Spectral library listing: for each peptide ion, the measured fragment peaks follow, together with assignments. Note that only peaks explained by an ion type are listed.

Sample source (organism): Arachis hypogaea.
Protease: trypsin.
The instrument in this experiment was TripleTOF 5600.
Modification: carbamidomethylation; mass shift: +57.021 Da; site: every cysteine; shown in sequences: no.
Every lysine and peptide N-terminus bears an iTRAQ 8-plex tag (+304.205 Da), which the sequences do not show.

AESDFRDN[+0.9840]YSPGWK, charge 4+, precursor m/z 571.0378
136.074	42	imm Y
159.092	89	imm W
305.211	27	whole tag
376.252	26	b1
451.317	100	y1
534.235	23	internal-DFRD
563.275	8	b7++
620.785	20	b8++
637.404	9	y2
694.420	13	y3
707.354	31	b4
745.841	12	b10++
1403.664	11	b9
1472.658	9	b10-H2O
Confidence in the match: 0.98

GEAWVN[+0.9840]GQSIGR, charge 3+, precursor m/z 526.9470
158.094	11	y1-NH3
159.092	100	imm W
173.057	7	internal-N[+0.9840]G
173.130	6	internal-SI-CO
175.118	26	y1
201.126	6	internal-SI
232.143	16	y2
305.211	15	whole tag
328.198	6	y3-NH3
345.226	8	y3
362.233	36	b1
432.256	22	y4
463.278	22	a2
491.279	88	b2
534.315	21	a3
560.316	6	y5
562.315	56	b3
617.340	38	y6
715.337	7	y7-NH3
732.367	67	y7
748.395	29	b4
831.435	14	y8
Confidence in the match: 0.99

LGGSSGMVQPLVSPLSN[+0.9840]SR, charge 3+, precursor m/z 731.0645
175.119	51	y1
262.154	100	y2
305.212	50	whole tag
418.305	51	b1
464.215	26	y4
475.315	21	b2
674.347	32	y6
745.411	32	b6-H2O
761.369	21	y7
763.425	61	b6
894.464	53	b7
1070.595	26	y10
1121.594	23	b9
Confidence in the match: 0.98